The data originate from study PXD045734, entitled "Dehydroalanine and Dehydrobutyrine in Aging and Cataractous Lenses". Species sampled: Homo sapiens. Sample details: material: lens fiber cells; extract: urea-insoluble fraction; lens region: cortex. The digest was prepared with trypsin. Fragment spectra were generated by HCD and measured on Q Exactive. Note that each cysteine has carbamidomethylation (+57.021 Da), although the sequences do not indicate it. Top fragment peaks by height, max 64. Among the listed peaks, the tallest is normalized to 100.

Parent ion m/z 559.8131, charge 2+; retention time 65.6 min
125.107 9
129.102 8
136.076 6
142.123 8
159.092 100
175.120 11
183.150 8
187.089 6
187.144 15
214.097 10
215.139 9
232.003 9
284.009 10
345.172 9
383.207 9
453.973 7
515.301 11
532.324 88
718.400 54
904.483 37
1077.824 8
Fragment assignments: y1 at 175.120 | y4 at 532.324 | y5 at 718.400 | y6 at 904.483 | b2 at 215.139 | y4-17 at 515.301 | b3-18 at 383.207 | a2 at 187.144 | W immonium at 159.092
Top hit: LTWWPLFR - 99%
Modifications: none | Molecular formula: C58H79N13O10 | Explained intensity: 77% | Bonds covered: 4 of 7 | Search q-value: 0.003 | Measured neutral mass: 1117.612 Da | Residues whose order the peaks leave open: L1-T2, P5-F7